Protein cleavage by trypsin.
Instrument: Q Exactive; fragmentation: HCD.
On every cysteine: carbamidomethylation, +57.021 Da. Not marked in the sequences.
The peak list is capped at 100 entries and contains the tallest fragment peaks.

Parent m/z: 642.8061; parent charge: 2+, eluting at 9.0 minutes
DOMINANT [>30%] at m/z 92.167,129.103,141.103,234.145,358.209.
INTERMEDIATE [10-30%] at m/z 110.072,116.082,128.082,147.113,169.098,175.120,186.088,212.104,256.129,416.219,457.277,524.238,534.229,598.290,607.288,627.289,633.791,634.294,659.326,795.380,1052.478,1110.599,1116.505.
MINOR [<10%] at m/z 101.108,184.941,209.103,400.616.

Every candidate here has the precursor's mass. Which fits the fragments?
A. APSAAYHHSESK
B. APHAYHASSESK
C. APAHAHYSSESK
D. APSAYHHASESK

APSAYHHASESK, listed as D. Matched b and y ions stand at 6 for A, 5 for B, 5 for C and 8 for D.

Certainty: 99%
Matched peaks: y(1) = 147.11, y(2) = 234.15, y(7) = 795.38, y(10) = 1116.51, y(11)²⁺ = 607.29, b(2) = 169.10, b(3) = 256.13, b(6) = 627.29, y(1)-H2O = 129.10, a(2) = 141.10, precursor-H2O²⁺ = 633.79, precursor-NH3²⁺ = 634.29, imm(K) = 101.11, imm(H) = 110.07